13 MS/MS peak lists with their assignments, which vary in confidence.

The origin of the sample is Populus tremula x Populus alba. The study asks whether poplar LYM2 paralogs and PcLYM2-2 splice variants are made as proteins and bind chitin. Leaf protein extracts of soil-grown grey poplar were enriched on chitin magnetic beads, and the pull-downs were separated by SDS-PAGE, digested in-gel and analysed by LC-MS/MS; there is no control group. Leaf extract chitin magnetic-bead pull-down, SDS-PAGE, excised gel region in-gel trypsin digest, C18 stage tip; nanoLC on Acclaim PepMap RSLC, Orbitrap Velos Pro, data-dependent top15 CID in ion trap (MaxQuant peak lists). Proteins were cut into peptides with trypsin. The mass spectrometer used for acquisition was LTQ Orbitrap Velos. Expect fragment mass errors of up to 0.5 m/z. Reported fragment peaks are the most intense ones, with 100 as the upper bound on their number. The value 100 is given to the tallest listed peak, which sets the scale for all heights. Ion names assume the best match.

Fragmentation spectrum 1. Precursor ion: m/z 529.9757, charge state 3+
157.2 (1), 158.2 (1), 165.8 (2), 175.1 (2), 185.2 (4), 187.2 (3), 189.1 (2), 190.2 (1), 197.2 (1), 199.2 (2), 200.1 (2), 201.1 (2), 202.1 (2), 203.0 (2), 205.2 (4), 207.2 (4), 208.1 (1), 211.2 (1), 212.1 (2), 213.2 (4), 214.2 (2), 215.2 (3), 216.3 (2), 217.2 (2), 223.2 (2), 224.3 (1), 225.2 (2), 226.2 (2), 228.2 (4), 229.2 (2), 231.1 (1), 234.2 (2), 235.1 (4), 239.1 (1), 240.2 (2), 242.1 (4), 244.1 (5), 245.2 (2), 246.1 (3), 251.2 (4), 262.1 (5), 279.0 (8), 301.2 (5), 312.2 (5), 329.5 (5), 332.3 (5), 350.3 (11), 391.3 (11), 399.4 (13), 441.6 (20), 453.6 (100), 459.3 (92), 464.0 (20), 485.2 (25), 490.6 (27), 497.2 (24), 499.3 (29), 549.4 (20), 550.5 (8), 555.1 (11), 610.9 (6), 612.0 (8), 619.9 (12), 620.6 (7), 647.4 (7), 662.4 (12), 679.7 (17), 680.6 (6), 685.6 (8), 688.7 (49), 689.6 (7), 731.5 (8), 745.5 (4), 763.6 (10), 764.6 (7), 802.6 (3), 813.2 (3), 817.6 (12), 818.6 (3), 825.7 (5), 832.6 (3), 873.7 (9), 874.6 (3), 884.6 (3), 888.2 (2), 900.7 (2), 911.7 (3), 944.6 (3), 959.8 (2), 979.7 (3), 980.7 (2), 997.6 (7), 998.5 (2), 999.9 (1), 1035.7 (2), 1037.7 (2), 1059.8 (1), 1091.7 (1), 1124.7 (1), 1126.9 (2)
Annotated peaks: 549.4 y4; 662.4 y5; 763.6 y6; 900.7 y7; 997.6 y8; 499.3 y8(2+); 619.9 y10(2+); 688.7 y11(2+); 459.3 y11(3+); 497.2 y12(3+); 213.2 b2; 350.3 b3; 464.0 b8(2+); 979.7 y8-H2O; 490.6 y8-H2O(2+); 679.7 y11-H2O(2+); 453.6 y11-H2O(3+); 550.5 y4 M+1; 998.5 y8 M+1
Peptide: VLHIQPHTLFINR
Probability correct: 99%

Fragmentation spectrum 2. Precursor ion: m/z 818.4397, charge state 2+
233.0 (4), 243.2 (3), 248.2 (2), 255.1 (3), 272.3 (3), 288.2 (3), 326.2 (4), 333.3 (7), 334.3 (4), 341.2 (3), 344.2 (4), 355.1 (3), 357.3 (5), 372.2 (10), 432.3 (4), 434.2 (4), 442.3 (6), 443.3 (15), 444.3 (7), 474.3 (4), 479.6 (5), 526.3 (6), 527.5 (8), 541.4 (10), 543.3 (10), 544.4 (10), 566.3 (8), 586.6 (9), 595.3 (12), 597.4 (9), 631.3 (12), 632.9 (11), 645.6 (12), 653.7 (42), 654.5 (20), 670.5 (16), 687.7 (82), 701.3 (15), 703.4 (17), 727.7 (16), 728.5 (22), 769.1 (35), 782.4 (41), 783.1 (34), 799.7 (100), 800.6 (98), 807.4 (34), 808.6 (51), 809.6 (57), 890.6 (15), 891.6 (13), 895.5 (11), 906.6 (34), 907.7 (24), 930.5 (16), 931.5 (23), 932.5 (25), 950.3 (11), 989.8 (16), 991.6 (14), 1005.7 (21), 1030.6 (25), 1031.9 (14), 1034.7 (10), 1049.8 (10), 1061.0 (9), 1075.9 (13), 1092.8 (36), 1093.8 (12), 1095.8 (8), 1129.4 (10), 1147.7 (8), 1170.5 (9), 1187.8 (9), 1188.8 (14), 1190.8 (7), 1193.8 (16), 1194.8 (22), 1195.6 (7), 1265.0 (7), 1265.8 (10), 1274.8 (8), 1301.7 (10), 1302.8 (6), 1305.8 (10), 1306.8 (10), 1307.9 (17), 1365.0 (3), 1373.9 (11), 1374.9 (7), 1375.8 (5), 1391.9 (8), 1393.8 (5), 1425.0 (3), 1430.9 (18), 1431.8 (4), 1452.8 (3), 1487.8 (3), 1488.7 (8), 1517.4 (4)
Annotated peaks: 272.3 y2; 442.3 y4; 541.4 y5; 670.5 y6; 807.4 y7; 906.6 y8; 1005.7 y9; 1092.8 y10; 1193.8 y11; 597.4 y11(2+); 1265.0 y12; 632.9 y12(2+); 372.2 b3; 443.3 b4; 544.4 b5; 631.3 b6; 1095.8 b10; 1194.8 b11; 1307.9 b12; 1365.0 b13; 526.3 b5-H2O; 344.2 a3; 809.6 prec-H2O(2+); 907.7 y8 M+1; 1093.8 y10 M+1; 1195.6 b11 M+1
Peptide: [Acetyl]-TEVATSVVHEVLGPR
Probability correct: 99%

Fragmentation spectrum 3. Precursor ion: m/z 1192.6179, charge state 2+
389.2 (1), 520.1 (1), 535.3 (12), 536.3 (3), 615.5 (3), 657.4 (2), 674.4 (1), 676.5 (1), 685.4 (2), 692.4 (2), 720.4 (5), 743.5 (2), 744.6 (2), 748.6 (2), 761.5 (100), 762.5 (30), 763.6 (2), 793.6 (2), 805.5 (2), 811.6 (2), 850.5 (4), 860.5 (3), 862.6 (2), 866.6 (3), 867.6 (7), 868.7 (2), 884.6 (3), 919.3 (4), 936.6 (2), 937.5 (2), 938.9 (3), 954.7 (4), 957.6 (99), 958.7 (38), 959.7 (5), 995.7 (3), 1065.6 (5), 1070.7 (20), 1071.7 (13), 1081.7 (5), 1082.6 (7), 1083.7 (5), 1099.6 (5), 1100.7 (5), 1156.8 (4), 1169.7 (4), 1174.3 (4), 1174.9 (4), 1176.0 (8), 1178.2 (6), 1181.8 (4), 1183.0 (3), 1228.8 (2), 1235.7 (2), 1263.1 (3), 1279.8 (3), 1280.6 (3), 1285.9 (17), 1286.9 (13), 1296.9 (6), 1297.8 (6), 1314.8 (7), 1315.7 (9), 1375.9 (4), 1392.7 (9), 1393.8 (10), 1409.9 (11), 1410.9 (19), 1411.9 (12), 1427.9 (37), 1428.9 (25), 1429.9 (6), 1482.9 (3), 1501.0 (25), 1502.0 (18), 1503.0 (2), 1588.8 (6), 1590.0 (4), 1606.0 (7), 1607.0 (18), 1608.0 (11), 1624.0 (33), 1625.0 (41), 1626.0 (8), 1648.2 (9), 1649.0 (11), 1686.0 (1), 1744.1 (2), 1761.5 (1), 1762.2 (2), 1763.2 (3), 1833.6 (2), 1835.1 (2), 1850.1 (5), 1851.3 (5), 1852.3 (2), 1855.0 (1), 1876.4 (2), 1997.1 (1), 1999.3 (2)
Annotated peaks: 535.3 y4; 761.5 y6; 860.5 y7; 957.6 y8; 1070.7 y9; 1285.9 y11; 1501.0 y13; 1648.2 y14; 884.6 b7; 1099.6 b9; 1314.8 b11; 1427.9 b12; 1624.0 b14; 1850.1 b16; 1997.1 b17; 1181.8 y10-NH3; 1482.9 y13-H2O; 720.4 b6-NH3; 866.6 b7-H2O; 867.6 b7-NH3; 954.7 b8-NH3; 1081.7 b9-H2O; 1082.6 b9-NH3; 1169.7 b10-NH3; 1296.9 b11-H2O; 1409.9 b12-H2O; 1410.9 b12-NH3; 1606.0 b14-H2O; 1607.0 b14-NH3; 536.3 y4 M+1; 762.5 y6 M+1; 868.7 b7-NH3 M+1; 958.7 y8 M+1; 1083.7 b9-NH3 M+1; 1183.0 y10-NH3 M+1; 1286.9 y11 M+1; 1411.9 b12-NH3 M+1; 1428.9 b12 M+1; 1502.0 y13 M+1; 1608.0 b14-NH3 M+1; 1625.0 b14 M+1; 1649.0 y14 M+1
Peptide: TFFNNLFSQSQLPVPEFLQK
Probability correct: 99%

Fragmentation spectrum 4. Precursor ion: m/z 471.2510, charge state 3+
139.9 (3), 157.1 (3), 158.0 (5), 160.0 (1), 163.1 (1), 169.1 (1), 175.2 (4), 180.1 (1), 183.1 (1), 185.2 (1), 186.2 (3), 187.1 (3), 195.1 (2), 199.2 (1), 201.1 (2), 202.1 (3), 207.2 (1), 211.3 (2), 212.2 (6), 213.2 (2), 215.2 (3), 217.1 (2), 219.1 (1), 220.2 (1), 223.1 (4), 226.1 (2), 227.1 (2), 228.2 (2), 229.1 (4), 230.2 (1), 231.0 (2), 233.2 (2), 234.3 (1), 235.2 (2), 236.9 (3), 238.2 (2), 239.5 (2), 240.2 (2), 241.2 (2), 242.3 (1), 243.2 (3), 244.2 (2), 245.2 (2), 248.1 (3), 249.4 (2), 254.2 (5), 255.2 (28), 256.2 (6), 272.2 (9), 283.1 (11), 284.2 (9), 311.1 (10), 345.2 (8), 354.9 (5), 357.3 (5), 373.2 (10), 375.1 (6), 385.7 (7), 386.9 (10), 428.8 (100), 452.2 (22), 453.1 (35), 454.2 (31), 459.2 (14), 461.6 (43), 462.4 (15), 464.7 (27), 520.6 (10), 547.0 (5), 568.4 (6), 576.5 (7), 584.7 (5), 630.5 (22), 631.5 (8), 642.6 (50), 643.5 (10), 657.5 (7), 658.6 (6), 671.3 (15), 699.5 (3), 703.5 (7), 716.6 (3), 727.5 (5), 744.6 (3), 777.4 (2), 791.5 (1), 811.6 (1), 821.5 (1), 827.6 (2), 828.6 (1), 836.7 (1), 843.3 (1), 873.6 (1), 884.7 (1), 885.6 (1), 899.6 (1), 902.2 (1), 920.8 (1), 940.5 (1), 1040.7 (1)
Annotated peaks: 642.6 y11(2+); 428.8 y11(3+); 671.3 y12(2+); 373.2 b4; 227.1 y2-NH3; 272.2 b6-H2O(2+); 520.6 y9(2+) or b10(2+)
Peptide: AGPFSTFQFGKPK
Probability correct: 90%

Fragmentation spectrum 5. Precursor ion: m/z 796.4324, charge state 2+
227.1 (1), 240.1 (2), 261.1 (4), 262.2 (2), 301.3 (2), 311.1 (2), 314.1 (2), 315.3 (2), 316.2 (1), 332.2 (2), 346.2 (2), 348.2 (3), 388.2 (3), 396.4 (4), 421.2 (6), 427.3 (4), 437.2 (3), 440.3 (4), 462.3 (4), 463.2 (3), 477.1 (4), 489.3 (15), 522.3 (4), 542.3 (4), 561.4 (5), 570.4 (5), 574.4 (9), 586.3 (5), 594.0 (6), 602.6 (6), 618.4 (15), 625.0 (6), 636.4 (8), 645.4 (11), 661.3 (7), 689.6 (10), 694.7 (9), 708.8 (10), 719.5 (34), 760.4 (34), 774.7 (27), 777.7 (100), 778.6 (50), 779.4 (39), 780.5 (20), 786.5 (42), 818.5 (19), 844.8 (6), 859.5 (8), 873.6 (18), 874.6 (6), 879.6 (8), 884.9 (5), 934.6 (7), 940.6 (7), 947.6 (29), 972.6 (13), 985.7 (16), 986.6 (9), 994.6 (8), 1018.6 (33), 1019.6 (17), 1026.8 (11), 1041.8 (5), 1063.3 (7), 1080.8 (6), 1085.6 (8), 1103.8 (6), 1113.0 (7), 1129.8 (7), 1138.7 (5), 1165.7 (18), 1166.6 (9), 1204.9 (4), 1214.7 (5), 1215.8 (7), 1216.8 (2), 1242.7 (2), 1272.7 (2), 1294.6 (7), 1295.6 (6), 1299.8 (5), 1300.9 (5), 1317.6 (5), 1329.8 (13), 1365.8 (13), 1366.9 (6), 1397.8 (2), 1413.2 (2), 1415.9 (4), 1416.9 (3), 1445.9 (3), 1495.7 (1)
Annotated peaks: 388.2 y3; 489.3 y4; 618.4 y5; 719.5 y6; 818.5 y7; 947.6 y8; 1018.6 y9; 1165.7 y10; 1294.6 y11; 1365.8 y12; 427.3 b4; 574.4 b5; 645.4 b6; 774.7 b7; 873.6 b8; 1317.6 b12; 1445.9 b13; 1085.6 b10-H2O; 1299.8 b12-H2O; 874.6 b8 M+1; 1019.6 y9 M+1; 1166.6 y10 M+1; 1295.6 y11 M+1; 1366.9 y12 M+1
Peptide: ILAEFAEVTETLQK
Probability correct: 99%

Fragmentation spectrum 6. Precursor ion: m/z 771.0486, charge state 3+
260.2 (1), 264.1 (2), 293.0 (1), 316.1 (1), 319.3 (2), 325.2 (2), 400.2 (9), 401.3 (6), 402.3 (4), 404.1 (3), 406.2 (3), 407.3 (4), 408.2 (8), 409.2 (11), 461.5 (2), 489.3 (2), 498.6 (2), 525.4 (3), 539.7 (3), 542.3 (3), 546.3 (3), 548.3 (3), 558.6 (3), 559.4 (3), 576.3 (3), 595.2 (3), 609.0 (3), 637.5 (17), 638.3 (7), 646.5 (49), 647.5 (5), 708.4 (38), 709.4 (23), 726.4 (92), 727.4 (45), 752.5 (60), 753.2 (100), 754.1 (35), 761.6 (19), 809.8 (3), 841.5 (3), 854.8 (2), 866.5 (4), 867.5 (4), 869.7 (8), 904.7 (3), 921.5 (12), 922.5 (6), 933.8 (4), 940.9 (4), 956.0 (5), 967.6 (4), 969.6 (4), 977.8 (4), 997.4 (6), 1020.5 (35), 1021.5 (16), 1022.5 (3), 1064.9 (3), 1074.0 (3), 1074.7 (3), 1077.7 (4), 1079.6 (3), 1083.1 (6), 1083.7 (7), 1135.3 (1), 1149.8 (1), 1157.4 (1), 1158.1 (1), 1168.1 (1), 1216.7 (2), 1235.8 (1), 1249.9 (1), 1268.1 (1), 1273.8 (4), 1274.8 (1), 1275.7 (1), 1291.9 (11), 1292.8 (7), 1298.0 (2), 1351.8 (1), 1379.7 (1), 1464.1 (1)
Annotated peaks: 866.5 y8; 967.6 y9; 548.3 y10(2+); 1291.9 y12; 646.5 y12(2+); 933.8 y18(2+); 921.5 b10; 1020.5 b11; 1216.7 b13; 609.0 b13(2+); 1083.1 b22(2+); 637.5 y12-H2O(2+); 542.3 b7-H2O; 922.5 b10 M+1; 1021.5 b11 M+1; 1292.8 y12 M+1
Peptide: AAVM[Oxidation]GGGDFVVPVQTATDFLDGK
Probability correct: 90%

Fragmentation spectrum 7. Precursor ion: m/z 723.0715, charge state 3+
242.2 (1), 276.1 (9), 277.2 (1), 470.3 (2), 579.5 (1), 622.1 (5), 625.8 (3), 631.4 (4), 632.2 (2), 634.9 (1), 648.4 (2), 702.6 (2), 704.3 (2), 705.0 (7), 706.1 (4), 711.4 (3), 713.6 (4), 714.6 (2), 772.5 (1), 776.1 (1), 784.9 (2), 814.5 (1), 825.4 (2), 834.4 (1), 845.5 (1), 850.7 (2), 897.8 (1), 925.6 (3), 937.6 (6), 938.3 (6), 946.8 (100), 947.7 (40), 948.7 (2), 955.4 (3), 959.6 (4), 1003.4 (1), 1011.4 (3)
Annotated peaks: 959.6 y8; 622.1 y11(2+); 784.9 y14(2+); 946.8 y17(2+); 631.4 y17(3+); 276.1 b2; 925.6 b8; 1011.4 b18(2+); 937.6 y17-H2O(2+)
Peptide: FQPVKVPEPSVDETIQILK
Probability correct: 90%

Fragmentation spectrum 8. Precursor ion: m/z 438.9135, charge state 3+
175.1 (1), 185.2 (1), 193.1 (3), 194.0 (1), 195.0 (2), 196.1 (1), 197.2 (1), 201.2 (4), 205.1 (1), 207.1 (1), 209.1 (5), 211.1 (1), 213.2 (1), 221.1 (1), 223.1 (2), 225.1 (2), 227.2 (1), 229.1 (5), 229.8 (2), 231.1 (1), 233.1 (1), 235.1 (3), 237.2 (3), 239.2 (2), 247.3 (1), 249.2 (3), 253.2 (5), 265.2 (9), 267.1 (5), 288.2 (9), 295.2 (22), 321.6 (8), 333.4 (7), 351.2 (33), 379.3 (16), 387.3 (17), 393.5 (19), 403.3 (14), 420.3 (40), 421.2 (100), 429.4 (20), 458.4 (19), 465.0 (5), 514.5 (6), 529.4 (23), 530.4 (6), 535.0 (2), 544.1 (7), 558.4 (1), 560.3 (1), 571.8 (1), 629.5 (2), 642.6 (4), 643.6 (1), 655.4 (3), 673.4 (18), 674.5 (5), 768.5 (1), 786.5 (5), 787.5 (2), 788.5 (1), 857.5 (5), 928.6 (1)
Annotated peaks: 288.2 y2; 387.3 y3; 458.4 y4; 529.4 y5; 265.2 y5(2+); 642.6 y6; 544.1 y10(2+); 229.1 b2; 673.4 b6; 786.5 b7; 857.5 b8; 429.4 b8(2+); 465.0 b9(2+); 514.5 b10(2+); 655.4 b6-H2O; 201.2 a2; 530.4 y5 M+1; 643.6 y6 M+1; 674.5 b6 M+1; 787.5 b7 M+1
Peptide: DLDDTLIAAVIR
Probability correct: 99%

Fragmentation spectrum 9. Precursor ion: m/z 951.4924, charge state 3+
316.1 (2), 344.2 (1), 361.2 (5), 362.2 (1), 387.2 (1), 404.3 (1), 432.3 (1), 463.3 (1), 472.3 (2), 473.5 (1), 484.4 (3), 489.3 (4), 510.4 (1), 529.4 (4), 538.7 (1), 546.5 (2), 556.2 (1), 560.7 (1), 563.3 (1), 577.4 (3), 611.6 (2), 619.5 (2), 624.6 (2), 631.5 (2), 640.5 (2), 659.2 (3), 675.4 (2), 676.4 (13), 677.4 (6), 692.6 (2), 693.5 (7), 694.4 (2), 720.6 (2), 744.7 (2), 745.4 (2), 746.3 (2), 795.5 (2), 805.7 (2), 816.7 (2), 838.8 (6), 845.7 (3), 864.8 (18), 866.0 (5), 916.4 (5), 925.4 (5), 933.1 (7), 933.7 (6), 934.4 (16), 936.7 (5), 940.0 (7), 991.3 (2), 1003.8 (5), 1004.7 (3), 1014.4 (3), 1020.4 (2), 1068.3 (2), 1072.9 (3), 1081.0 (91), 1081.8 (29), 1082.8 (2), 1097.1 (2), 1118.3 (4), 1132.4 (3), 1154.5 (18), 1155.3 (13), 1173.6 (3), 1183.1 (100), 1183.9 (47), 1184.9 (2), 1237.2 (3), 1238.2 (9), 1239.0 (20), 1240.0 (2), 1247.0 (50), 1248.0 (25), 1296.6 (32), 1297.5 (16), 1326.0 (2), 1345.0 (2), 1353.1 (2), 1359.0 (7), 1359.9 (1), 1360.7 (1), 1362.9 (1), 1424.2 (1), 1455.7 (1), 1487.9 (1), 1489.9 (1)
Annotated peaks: 692.6 y6; 1003.8 y9; 925.4 y17(2+); 1081.0 y20(2+); 1154.5 y21(2+); 1183.1 y22(2+); 1296.6 y24(2+); 864.8 y24(3+); 361.2 b3; 489.3 b4; 693.5 b6; 529.4 b5-NH3; 676.4 b6-NH3; 1247.0 y23(2+) or y11; 362.2 b3 M+1; 677.4 b6-NH3 M+1; 694.4 b6 M+1
Peptide: FNVQGFPTILVFGADKDTPLPYEGAR
Probability correct: 75%
Could also be: FNVQGFPTILVFGADKDTPIPYEGAR [25%]
Leucine and isoleucine cannot be told apart here.

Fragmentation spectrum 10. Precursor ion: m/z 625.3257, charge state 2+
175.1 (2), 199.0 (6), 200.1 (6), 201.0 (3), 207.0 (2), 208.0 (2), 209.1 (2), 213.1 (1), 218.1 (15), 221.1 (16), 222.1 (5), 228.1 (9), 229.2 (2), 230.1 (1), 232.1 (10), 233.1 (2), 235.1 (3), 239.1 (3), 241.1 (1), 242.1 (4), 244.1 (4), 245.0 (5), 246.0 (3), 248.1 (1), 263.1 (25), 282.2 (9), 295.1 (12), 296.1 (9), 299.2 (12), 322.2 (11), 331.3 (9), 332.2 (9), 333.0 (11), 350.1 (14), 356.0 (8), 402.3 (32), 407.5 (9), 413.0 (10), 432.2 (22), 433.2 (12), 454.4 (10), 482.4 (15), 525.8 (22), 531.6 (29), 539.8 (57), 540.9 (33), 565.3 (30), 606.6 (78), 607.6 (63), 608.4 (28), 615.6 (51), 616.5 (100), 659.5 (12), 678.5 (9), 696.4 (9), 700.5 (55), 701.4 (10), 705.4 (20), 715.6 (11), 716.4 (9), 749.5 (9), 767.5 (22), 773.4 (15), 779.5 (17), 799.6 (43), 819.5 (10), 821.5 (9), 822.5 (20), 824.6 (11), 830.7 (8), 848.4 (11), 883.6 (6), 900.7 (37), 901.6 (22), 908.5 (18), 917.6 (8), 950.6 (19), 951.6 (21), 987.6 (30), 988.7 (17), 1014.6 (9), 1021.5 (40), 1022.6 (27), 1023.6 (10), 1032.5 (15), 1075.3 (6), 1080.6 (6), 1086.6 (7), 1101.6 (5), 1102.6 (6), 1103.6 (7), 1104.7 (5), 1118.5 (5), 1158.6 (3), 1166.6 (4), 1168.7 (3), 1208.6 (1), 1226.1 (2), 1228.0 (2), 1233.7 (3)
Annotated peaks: 218.1 y2; 331.3 y3; 402.3 y4; 700.5 y7; 799.6 y8; 900.7 y9; 987.6 y10; 1102.6 y11; 263.1 b2; 350.1 b3; 848.4 b8; 1032.5 b10; 1103.6 b11; 883.6 y9-NH3; 245.0 b2-H2O; 1014.6 b10-H2O; 1086.6 b11-NH3; 235.1 a2; 322.2 a3; 616.5 prec-H2O(2+); 701.4 y7 M+1; 901.6 y9 M+1; 988.7 y10 M+1; 1104.7 b11 M+1
Peptide: M[Oxidation]DSTVNALAIAK
Probability correct: 99%

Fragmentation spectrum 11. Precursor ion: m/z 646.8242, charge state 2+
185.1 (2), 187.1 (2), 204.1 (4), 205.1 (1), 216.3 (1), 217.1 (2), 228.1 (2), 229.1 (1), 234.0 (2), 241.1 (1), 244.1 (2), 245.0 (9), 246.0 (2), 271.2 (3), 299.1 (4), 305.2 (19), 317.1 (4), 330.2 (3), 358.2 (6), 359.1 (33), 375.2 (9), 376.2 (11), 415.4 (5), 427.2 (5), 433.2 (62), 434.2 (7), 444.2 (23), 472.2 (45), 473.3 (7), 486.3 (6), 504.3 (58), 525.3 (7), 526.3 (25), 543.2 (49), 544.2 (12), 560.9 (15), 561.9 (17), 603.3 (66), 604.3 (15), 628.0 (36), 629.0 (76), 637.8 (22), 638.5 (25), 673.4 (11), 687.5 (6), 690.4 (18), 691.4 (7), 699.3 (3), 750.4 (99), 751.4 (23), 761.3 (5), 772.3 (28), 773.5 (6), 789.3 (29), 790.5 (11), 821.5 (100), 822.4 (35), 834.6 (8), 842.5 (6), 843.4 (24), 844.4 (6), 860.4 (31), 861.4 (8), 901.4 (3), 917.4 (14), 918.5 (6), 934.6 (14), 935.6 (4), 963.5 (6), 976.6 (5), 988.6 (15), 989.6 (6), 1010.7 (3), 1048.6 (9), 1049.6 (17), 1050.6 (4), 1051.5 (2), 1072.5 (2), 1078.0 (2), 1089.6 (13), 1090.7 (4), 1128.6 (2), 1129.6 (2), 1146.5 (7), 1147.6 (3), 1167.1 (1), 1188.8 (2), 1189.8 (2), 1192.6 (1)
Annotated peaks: 204.1 y2; 305.2 y3; 376.2 y4; 433.2 y5; 504.3 y6; 603.3 y7; 750.4 y8; 821.5 y9; 934.6 y10; 1048.6 y11; 245.0 b2; 359.1 b3; 472.2 b4; 543.2 b5; 690.4 b6; 789.3 b7; 860.4 b8; 917.4 b9; 988.6 b10; 1089.6 b11; 1146.5 b12; 358.2 y4-H2O; 486.3 y6-H2O; 228.1 b2-NH3; 525.3 b5-H2O; 526.3 b5-NH3; 772.3 b7-NH3; 842.5 b8-H2O; 843.4 b8-NH3; 1072.5 b11-NH3; 1128.6 b12-H2O; 217.1 a2; 444.2 a4; 761.3 a7; 637.8 prec-H2O(2+); 434.2 y5 M+1; 473.3 b4 M+1; 544.2 b5 M+1; 604.3 y7 M+1; 691.4 b6 M+1; 751.4 y8 M+1; 773.5 b7-NH3 M+1; 790.5 b7 M+1; 822.4 y9 M+1; 844.4 b8-NH3 M+1; 861.4 b8 M+1; 918.5 b9 M+1; 935.6 y10 M+1; 989.6 b10 M+1; 1090.7 b11 M+1; 1147.6 b12 M+1
Peptide: DENLAFVAGATGK
Probability correct: 90%

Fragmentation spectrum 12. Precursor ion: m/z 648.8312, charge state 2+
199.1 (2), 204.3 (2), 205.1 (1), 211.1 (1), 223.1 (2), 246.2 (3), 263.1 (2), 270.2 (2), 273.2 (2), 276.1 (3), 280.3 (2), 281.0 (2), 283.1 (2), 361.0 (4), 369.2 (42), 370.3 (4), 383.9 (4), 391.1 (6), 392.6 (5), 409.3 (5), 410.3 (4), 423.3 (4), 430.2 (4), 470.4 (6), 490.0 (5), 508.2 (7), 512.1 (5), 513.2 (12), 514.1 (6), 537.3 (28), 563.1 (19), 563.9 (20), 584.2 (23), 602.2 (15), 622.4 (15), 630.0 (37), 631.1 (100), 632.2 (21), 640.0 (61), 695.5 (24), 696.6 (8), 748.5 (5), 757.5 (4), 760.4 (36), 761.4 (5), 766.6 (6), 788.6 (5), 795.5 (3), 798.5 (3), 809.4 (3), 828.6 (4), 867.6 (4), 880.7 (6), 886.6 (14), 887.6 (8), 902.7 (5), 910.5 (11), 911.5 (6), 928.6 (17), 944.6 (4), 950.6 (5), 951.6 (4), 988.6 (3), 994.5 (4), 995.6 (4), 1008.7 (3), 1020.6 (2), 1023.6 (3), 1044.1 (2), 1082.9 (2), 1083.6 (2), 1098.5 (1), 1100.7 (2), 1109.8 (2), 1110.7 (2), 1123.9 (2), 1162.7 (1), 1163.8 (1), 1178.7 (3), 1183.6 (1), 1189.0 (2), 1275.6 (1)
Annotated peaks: 369.2 y3; 537.3 y5; 695.5 y7; 766.6 y8; 383.9 y8(2+); 867.6 y9; 430.2 b4; 602.2 b6; 760.4 b8; 928.6 b10; 423.3 y4-NH3; 748.5 y8-H2O; 950.6 y10-H2O; 513.2 b5-H2O; 584.2 b6-H2O; 910.5 b10-H2O; 640.0 prec-H2O(2+); 370.3 y3 M+1; 696.6 y7 M+1; 761.4 b8 M+1
Peptide: [Acetyl]-ATNTTAGTPAPPR
Probability correct: 99%

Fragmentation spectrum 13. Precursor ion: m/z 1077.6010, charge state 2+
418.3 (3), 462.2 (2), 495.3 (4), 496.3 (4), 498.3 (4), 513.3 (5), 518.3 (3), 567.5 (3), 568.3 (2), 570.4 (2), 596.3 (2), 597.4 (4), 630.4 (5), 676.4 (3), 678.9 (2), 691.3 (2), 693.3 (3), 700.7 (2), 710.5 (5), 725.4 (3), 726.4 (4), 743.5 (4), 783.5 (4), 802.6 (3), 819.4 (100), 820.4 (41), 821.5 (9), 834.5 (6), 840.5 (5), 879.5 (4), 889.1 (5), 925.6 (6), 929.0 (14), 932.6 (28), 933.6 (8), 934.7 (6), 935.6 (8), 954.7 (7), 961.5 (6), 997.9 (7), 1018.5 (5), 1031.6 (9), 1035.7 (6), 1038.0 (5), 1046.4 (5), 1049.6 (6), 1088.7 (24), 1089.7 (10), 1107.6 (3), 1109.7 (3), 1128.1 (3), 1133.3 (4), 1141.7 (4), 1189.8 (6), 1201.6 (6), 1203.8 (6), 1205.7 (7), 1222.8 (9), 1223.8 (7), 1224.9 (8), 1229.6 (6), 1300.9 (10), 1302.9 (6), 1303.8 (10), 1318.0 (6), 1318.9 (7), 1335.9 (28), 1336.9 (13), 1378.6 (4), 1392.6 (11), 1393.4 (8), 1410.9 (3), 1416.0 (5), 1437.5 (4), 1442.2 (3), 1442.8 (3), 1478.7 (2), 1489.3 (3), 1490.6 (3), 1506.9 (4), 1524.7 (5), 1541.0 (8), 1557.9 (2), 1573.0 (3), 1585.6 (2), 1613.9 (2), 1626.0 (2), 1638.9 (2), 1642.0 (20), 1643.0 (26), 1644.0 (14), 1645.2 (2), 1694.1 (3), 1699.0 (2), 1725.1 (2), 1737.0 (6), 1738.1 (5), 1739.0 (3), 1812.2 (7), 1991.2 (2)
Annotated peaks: 518.3 y5; 819.4 y8; 932.6 y9; 1031.6 y10; 1088.7 y11; 1201.6 y12; 1302.9 y13; 1642.0 y16; 1812.2 y18; 513.3 b5; 1222.8 b12; 1335.9 b13; 1694.1 b17; 1737.0 y17-H2O; 495.3 b5-H2O; 496.3 b5-NH3; 834.5 b8-H2O; 935.6 b9-H2O; 1049.6 b10-NH3; 1205.7 b12-NH3; 925.6 a9; 820.4 y8 M+1; 933.6 y9 M+1; 1089.7 y11 M+1; 1223.8 b12 M+1; 1336.9 b13 M+1
Peptide: TQLGLPELTLGVIPGFGGTQR
Probability correct: 99%